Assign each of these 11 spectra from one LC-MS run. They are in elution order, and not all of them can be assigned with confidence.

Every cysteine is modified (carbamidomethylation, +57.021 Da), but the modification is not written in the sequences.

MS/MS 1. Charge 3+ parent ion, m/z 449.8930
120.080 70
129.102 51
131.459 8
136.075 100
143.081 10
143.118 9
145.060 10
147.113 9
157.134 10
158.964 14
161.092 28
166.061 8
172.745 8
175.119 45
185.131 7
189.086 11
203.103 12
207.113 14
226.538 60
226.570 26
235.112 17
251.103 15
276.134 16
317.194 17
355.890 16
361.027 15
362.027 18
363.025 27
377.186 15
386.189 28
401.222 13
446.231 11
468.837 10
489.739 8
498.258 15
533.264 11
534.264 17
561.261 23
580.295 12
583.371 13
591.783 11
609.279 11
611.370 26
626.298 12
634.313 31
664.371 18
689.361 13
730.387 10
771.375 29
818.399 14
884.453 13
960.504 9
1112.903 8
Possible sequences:
  TSFQLHTSEAAR [99%]
Modifications: none
Precursor neutral mass: 1346.657 Da
Labelled peaks:
* 120.080 = immonium F
* 175.119 = y1
* 634.313 = y6
* 771.375 = y7
* 386.189 = y7^2
* 161.092 = a2
* 317.194 = y3
* 377.186 = y7-H2O^2
* 884.453 = y8
* 580.295 = y10^2
* 189.086 = b2
* 533.264 = y5
* 446.231 = y4

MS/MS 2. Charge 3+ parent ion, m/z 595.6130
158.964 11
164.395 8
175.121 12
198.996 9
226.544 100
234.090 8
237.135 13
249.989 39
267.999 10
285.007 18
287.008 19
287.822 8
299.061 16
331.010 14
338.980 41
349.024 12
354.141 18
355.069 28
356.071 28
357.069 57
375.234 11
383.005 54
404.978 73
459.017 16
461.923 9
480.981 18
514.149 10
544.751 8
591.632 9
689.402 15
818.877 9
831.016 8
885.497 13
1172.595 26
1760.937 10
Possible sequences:
  MQSEHPADEANTVISR [90%]
Modifications: none
Precursor neutral mass: 1783.817 Da
Labelled peaks:
* 1172.595 = y11
* 689.402 = y6
* 175.121 = y1
* 375.234 = y3
* 818.877 = y15-NH3^2

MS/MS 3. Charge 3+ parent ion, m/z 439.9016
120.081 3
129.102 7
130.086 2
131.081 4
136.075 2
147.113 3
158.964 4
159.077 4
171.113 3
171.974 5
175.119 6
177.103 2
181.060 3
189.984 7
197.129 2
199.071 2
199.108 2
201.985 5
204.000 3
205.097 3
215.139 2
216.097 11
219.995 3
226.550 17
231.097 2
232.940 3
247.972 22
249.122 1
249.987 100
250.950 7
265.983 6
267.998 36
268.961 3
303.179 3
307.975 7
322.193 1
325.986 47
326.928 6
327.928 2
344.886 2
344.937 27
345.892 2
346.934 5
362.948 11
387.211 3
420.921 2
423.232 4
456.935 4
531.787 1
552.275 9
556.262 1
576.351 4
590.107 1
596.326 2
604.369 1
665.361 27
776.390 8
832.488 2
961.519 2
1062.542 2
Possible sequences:
  GTPTELDTDKLK [90%]
Modifications: none
Source protein: Galactokinase (FOMPIDRAFT_1021304, S8FWH7)
Precursor neutral mass: 1316.683 Da
Labelled peaks:
* 129.102 = y1-H2O
* 159.077 = b2
* 131.081 = a2
* 147.113 = y1
* 387.211 = y10^3
* 130.086 = y1-NH3
* 832.488 = y7
* 961.519 = y8
* 604.369 = y5
* 531.787 = y9^2

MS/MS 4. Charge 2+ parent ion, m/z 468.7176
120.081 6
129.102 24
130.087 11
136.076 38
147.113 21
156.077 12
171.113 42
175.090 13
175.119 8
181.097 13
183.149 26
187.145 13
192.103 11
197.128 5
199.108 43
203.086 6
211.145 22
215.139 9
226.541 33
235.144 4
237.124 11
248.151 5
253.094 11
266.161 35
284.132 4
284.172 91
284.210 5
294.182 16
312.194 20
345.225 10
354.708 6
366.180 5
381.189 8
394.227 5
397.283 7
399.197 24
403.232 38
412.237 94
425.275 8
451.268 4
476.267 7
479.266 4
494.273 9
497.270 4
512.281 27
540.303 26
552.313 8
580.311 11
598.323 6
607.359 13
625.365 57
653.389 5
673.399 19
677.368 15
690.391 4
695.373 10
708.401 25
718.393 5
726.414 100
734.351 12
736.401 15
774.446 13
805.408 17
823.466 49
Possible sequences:
  MAEEMGIR [90%]
Modifications: none
Source protein: Eukaryotic translation initiation factor 5B (FOMPIDRAFT_1038351, S8DXM8)
Precursor neutral mass: 935.421 Da
Labelled peaks:
* 175.090 = a2
* 734.351 = y6
* 345.225 = y3
* 175.119 = y1
* 476.267 = y4
* 203.086 = b2
Likely interfering peptide: IPTLIDHK/2 at m/z 468.78, with y1 147.113, b2 211.145, y2 284.172, b3 312.194, y3 399.197, b4 425.275, y4 512.281, y5 625.365, b6 653.389, y6 726.414, y7 823.466

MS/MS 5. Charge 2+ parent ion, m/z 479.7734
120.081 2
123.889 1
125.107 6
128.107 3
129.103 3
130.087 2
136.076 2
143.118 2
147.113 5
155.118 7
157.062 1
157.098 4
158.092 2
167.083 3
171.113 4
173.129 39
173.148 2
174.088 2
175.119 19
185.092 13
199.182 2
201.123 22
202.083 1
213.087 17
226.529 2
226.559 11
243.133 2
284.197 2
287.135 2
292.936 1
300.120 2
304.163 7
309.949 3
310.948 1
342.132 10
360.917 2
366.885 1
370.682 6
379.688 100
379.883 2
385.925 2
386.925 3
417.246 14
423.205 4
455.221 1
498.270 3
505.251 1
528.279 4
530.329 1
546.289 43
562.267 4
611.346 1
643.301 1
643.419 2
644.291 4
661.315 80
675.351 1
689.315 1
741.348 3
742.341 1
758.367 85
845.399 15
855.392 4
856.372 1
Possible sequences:
  VALIGPNM[Oxidation]K [90%]
Modifications: oxidation on M8
Precursor neutral mass: 957.532 Da
Labelled peaks:
* 147.113 = y1
* 171.113 = b2
* 562.267 = y5
* 129.103 = y1-H2O
* 498.270 = y5-CH4SO
* 284.197 = b3
* 143.118 = a2
* 130.087 = y1-NH3
* 675.351 = y6

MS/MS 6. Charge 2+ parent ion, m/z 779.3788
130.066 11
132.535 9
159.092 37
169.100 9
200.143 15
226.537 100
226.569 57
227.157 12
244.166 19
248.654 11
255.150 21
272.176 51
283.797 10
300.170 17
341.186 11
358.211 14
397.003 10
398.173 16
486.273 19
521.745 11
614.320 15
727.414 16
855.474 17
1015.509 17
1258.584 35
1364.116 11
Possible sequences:
  WLDQCQIQQNPK [99%]
Modifications: only the fixed ones
Source protein: Terpene cyclase/mutase family member (FOMPIDRAFT_1023482, S8FHP1)
Precursor neutral mass: 1556.743 Da
Labelled peaks:
* 272.176 = a2
* 159.092 = immonium W
* 1258.584 = y10
* 244.166 = y2
* 486.273 = y4
* 1015.509 = y8
* 300.170 = b2
* 855.474 = y7
* 727.414 = y6
* 614.320 = y5
* 358.211 = y3
* 341.186 = y3-NH3

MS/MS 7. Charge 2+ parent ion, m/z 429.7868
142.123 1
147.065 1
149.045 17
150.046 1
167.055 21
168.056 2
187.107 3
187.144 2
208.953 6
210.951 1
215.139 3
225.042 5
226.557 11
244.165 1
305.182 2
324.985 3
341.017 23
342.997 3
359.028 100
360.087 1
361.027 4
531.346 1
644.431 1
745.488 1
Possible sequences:
  ITLLITGK [90%]
Modifications: none
Precursor neutral mass: 857.559 Da
Labelled peaks:
* 187.107 = y2-NH3
* 215.139 = b2
* 305.182 = y3
* 187.144 = a2
* 745.488 = y7
* 531.346 = y5
* 644.431 = y6

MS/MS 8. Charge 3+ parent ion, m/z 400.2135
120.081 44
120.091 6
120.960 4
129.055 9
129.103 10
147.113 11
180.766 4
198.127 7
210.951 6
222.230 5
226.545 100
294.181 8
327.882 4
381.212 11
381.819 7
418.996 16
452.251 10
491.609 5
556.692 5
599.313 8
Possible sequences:
  KGDWLFASFK [99%]
Modifications: none
Source protein: Heme peroxidase (FOMPIDRAFT_1052690, S8DVE2)
Precursor neutral mass: 1197.619 Da
Labelled peaks:
* 120.081 = immonium F
* 381.212 = y3
* 147.113 = y1
* 452.251 = y4
* 129.103 = y1-H2O
* 294.181 = y2
* 599.313 = y5

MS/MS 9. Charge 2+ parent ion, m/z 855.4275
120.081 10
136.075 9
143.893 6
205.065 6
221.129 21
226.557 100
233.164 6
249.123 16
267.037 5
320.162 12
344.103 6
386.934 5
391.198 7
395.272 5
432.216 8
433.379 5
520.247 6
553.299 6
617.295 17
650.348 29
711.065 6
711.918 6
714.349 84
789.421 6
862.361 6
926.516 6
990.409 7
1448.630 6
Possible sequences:
  TFAATDIYLPPPM[Oxidation]EK [90%]
Modifications: oxidation on M13
Source protein: Enoyl reductase (ER) domain-containing protein (FOMPIDRAFT_1022297, S8FR83)
Precursor neutral mass: 1708.840 Da
Labelled peaks:
* 714.349 = y6
* 650.348 = y6-CH4SO
* 221.129 = a2
* 617.295 = y5
* 249.123 = b2
* 320.162 = b3
* 120.081 = immonium F
* 136.075 = immonium Y
* 391.198 = b4
* 553.299 = y5-CH4SO
* 520.247 = y4

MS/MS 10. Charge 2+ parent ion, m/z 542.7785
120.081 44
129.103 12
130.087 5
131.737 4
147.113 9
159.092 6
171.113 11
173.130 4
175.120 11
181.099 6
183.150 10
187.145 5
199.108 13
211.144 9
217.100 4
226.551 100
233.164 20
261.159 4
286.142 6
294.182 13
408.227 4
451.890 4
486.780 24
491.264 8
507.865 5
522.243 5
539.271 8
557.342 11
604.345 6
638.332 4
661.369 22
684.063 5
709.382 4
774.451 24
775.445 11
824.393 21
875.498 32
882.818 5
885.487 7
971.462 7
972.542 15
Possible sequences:
  IFDAVMNFK [99%]
Modifications: none
Source protein: Elongation factor 2 (FOMPIDRAFT_1023239, S8E972)
Precursor neutral mass: 1083.542 Da
Labelled peaks:
* 120.081 = immonium F
* 824.393 = y7
* 233.164 = a2
* 294.182 = y2
* 129.103 = y1-H2O
* 147.113 = y1
* 539.271 = y4
* 971.462 = y8
* 286.142 = internal DAV
* 130.087 = y1-NH3
* 522.243 = y4-NH3
* 709.382 = y6
* 261.159 = b2
* 408.227 = y3
* 638.332 = y5
Likely interfering peptide: IPTLGLGTWK/2 at m/z 543.32, with b2 211.144, y4 491.264, y5 604.345, y6 661.369, y7 774.451, y8 875.498

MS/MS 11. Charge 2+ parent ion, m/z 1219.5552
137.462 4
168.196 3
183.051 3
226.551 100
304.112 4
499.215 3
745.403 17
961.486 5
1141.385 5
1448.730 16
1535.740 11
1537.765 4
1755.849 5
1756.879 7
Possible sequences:
  FSTDMTGYSPAGYVTDPTQMIR [60%]
Precursor neutral mass: 2437.096 Da
Labelled peaks:
* 745.403 = y6
* 1448.730 = y13
* 1535.740 = y14
* 1755.849 = y16
* 961.486 = y8

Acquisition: The biological material was derived from Fomitopsis pinicola. Enzyme used for proteolysis: trypsin. Mass spectrometer used: Orbitrap Exploris 480.